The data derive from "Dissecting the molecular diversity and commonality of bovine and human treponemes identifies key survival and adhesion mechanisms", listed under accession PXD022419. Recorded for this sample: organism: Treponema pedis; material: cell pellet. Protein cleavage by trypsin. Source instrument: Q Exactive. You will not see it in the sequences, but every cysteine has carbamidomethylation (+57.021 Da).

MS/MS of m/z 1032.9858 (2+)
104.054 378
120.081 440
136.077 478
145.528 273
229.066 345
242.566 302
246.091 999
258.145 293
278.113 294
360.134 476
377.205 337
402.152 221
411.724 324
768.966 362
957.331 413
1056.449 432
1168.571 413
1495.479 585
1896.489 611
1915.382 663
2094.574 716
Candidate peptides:
1. MNNYFNLTDTVFEVTEK	fairly confident, 90%
Calculated monoisotopic mass: 2063.9510 Da
Share of listed intensity explained: 48%
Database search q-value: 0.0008
Neutral mass: 2063.957 Da
Peaks accounted for:
104.054 378 Imm-M
120.081 440 Imm-F
136.077 478 Imm-Y
145.528 273 ?
229.066 345 b2-NH3+
242.566 302 ?
246.091 999 b2+
258.145 293 y2-H2O+
278.113 294 int. NY
360.134 476 b3+
377.205 337 y3+
402.152 221 ?
411.724 324 ?
768.966 362 ?
957.331 413 ?
1056.449 432 ?
1168.571 413 y10+
1495.479 585 ?
1896.489 611 ?
1915.382 663 ?
2094.574 716 ?